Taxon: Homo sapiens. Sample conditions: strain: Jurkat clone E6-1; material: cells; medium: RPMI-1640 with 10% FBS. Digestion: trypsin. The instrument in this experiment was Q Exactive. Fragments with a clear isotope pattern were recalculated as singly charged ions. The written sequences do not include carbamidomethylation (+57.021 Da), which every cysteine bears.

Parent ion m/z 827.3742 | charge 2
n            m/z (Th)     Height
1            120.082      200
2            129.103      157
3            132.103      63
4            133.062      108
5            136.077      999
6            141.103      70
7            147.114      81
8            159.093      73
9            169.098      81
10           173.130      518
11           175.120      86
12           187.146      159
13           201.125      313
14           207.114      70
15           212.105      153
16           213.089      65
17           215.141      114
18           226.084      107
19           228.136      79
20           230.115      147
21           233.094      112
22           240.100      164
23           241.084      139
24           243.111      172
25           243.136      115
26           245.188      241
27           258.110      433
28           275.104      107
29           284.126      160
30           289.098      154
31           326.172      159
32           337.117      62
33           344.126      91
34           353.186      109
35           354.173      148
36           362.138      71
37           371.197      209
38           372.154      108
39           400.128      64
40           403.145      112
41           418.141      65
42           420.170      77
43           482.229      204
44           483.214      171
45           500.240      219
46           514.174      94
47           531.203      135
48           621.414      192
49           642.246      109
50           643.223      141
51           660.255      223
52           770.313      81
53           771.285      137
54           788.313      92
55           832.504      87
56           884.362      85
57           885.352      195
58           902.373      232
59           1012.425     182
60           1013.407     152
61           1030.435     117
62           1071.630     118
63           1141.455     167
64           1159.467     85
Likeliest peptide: QEIECQNQEYSLL [near certain]
Mods: only the fixed ones | Formula: C69H108N18O27S | Calculated mass: 1652.7352 Da | Bonds covered: 8 of 12 | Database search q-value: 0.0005 | Source protein: Keratin, type I cytoskeletal 9 (KRT9, P35527) | Organism: Homo sapiens | Termini: one end was not made by the enzyme | Stretches of unproven order: Q1-E2, C5-N7, Y10-S11
Peak assignments:
mz,ion
136.077,Y immonium
173.130,internal SL-CO
258.110,b2
201.125,internal SL
245.188,y2
902.373,b7
500.240,b4
371.197,b3
482.229,b4-H2O
885.352,b7-NH3
1012.425,b8-H2O
243.111,internal QN
483.214,b4-NH3
1141.455,b9-H2O
240.100,b2-H2O
289.098,internal CQ
1013.407,b8-NH3
354.173,b3-NH3
230.115,a2
241.084,b2-NH3
531.203,internal CQNQ
1030.435,b8
243.136,internal EI
215.141,internal EI-CO
403.145,internal CQN
353.186,b3-H2O
372.154,internal NQE
884.362,b7-H2O
1159.467,b9
770.313,b6-H2O
418.141,internal ECQ
400.128,internal ECQ-H2O
132.103,y1